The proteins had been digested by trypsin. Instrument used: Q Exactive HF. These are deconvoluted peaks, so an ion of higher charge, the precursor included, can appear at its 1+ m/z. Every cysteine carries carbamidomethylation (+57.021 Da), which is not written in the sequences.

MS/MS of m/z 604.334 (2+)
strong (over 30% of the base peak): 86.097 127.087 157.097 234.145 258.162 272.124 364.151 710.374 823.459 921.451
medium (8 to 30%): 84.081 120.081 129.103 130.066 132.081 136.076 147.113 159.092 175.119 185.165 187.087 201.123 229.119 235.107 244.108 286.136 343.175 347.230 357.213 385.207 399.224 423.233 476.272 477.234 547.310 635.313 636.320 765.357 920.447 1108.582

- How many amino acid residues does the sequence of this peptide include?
  Residue count: 11.

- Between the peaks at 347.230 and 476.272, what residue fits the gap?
  Delta = 129.042; match: glutamate (E) (residue mass 129.043).

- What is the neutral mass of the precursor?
  1206.653 Da, which is the difference m/z − 1.00728 multiplied by 2.

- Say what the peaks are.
  imm K-NH3 = 84.081, imm L/I = 86.097, a2+ = 129.103, imm Y = 136.076, y1+ = 147.113, b2+ = 157.097, IS internal = 201.123, DL internal = 229.119, y2+ = 234.145, YA internal = 235.107, b3+ = 272.124, y3+ = 347.230, a4+ = 357.213, YAE internal = 364.151, b4+ = 385.207, GDLL internal = 399.224, y4+ = 476.272, LYAE internal = 477.234, y5+ = 547.310, y6+ = 710.374, y7+ = 823.459, y10+ = 1108.582

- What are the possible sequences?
    VGDLLYAEISK (prob. 0.99)

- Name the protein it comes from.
  4-aminobutyrate aminotransferase (BJF96_g9582, A0A2J8CPC2), residues 373 to 383.

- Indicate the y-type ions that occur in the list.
  y1, y2, y3, y4, y5, y6, y7 and y10.